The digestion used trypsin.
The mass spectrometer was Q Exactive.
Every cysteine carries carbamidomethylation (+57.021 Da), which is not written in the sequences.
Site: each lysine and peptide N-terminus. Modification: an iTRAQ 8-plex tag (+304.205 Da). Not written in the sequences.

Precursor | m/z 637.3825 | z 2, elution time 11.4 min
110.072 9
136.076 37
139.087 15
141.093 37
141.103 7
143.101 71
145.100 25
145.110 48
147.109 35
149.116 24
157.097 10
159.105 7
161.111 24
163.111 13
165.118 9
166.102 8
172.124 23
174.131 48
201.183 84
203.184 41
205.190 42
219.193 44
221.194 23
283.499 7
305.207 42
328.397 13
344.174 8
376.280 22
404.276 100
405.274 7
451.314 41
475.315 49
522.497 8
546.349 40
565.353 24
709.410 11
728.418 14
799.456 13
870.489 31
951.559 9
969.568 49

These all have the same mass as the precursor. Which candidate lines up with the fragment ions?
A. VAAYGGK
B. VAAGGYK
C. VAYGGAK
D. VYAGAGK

A fits best. Matched b and y ions: 9 for A, 7 for B, 5 for C and 3 for D.

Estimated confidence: fairly confident
Fragment annotation:
451.314	y1
565.353	y3
728.418	y4
799.456	y5
870.489	y6
404.276	b1
475.315	b2
546.349	b3
709.410	b4
376.280	a1
136.076	imm. Y
305.207	cleaved tag